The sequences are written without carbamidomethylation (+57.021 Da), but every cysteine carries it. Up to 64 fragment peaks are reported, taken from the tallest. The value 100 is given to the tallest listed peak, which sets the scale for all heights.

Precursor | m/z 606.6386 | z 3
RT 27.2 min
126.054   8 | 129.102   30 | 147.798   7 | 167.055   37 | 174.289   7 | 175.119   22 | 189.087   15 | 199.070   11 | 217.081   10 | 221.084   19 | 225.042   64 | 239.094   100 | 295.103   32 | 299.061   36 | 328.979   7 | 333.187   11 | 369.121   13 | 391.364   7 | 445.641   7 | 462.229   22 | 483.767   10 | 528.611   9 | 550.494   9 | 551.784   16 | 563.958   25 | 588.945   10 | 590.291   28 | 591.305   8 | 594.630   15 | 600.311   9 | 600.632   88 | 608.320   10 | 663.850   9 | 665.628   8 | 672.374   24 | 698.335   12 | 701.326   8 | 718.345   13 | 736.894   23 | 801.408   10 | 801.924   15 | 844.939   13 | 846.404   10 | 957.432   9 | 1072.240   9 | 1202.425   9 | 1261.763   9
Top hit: ESEEKLKQQQQESAR
Reliability: 99%
PTMs: none | Chemical formula: C73H124N24O30 | Calculated mass: 1816.8915 Da | Precursor mass error: +1.3 ppm | Explained intensity: 41% | Backbone bonds with an ion: 12 of 14 | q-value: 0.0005 | Neutral mass: 1816.894 Da
Annotated peaks: y1 (175.12), a2 (189.09), b2-18 (199.07), b2 (217.08), y3 (333.19), y4 (462.23), y9^2 (551.78), y5 (590.29), p-18^3 (600.63), y10^2 (608.32), y11-17^2 (663.85), y11^2 (672.37), b6-18 (698.34), y6-17 (701.33), y6 (718.35), y12^2 (736.89), y13^2 (801.41), y14^2 (844.94), y7 (846.40), y8-17 (957.43)

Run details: The study covers Homo sapiens and Mus musculus. Protease for the digest: trypsin. Which instrument? Q Exactive.